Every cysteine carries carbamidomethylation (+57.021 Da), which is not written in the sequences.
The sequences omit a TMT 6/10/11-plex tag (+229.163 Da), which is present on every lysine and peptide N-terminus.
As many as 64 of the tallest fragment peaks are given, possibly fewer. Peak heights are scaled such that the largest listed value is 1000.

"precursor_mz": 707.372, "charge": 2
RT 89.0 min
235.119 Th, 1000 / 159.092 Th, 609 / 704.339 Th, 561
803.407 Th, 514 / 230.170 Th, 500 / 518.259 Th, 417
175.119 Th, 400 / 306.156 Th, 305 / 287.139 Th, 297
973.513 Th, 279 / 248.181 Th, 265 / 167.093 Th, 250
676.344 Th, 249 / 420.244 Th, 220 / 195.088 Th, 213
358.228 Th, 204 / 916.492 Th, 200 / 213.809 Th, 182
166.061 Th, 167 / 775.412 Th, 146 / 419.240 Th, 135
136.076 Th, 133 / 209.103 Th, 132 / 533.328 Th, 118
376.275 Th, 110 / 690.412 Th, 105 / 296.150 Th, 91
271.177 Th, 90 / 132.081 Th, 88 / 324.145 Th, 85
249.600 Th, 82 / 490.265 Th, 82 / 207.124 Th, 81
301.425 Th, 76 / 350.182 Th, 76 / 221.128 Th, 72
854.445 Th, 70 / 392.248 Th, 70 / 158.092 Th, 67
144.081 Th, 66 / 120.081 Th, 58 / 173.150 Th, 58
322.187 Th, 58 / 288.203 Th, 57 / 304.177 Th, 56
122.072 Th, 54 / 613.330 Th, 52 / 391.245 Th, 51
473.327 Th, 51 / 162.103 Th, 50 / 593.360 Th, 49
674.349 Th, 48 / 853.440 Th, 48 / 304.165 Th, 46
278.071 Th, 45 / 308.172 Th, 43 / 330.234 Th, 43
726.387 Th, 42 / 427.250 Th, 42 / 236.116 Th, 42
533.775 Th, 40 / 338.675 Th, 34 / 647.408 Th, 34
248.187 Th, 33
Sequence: QCWVLGHWV
Reliability: 0.99
PTMs: only the fixed ones; Formula: C64[13C]4H97N16[15N]O14S; Calculated monoisotopic mass: 1412.7226 Da; Matched intensity: 39%; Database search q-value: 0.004; Observed mass: 1412.729 Da
Matched peaks: 304.165 = y2+ | 358.228 = b1+ | 518.259 = b2+ | 704.339 = b3+ | 803.407 = b4+ | 916.492 = b5+ | 973.513 = b6+ | 330.234 = a1+ | 490.265 = a2+ | 676.344 = a3+ | 775.412 = a4+ | 308.172 = internal LGH | 159.092 = imm. W | 230.170 = whole tag

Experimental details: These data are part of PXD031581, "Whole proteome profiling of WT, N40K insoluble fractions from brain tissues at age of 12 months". The sample material stems from Mus musculus. Recorded for this sample: run type: fraction series; material: hippocampus; time: 12 months of age; extract: RIPA-insoluble fraction (8 M urea, 2% SDS); tmt mix: wild type and N40K transgenic; fraction: 28. The protease used was trypsin. These are HCD spectra acquired on Q Exactive HF.